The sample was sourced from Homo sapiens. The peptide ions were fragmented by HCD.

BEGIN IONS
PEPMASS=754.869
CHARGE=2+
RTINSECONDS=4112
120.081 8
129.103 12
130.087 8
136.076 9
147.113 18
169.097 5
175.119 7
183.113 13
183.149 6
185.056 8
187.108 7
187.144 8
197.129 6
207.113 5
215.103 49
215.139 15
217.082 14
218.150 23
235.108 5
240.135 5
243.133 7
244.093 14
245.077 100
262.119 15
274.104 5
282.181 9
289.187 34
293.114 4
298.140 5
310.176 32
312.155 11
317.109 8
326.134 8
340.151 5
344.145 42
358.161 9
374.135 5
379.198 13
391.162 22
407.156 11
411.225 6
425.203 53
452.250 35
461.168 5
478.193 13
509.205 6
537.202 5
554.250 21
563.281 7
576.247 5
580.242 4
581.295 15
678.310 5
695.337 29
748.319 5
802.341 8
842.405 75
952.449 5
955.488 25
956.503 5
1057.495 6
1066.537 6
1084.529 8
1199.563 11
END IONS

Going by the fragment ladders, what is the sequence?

Given a precursor m/z of 754.869 and a charge of 2+, the neutral mass equals 1507.723 Da.

We read the y series from the C-terminus, starting from water plus a proton (19.018):
y1 147.113: +128.095 = K
y2 218.150: +71.037 = A
y3 289.187: +71.037 = A
y4 452.250: +163.063 = Y
y5 581.295: +129.045 = E
y6 695.337: +114.042 = N
y7 842.405: +147.068 = F
y8 955.488: +113.083 = L/I
y9 1084.529: +129.041 = E
y10 1199.563: +115.034 = D
Delta mass, final y ion to intact peptide (MH+): 309.17 = a stretch that the mass alone does not identify

Beginning at a proton (1.007), read the b ions from the N-terminus:
b 310.176: +309.169 = a stretch that the mass alone does not identify
b 425.203: +115.027 = D
b 554.250: +129.047 = E

These steps get as far as <gap 309.169>DELFNEYAAK, leaving the gaps open. L is written for L/I.

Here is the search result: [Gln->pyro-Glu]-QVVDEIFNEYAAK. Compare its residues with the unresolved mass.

[Gln->pyro-Glu]-QVV accounts for the 309.169 gap (calc. 309.169).
Its calculated mass is 1507.719 Da, and the precursor gives 1507.723.

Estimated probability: 0.99
Annotation:
ion	m/z
imm F	120.081
y1-H2O	129.103
y1-NH3	130.087
imm Y	136.076
y1	147.113
a2	183.113
int(VD-CO)	187.108
int(YA-CO)	207.113
int(VD)	215.103
int(EI-CO)	215.139
int(DE-CO)	217.082
y2	218.150
int(YA)	235.108
int(EI)	243.133
int(NE)	244.093
int(DE)	245.077
int(FN)	262.119
a3	282.181
y3	289.187
int(EY)	293.114
b3	310.176
int(VDE-H2O)	326.134
int(DEI-H2O)	340.151
int(VDE)	344.145
int(DEI)	358.161
int(FNE)	391.162
int(NEY)	407.156
b4	425.203
y4	452.250
int(NEYA)	478.193
b5	554.250
y5-H2O	563.281
y5	581.295
y6-NH3	678.310
y6	695.337
y7	842.405
y8	955.488
y9	1084.529
y10	1199.563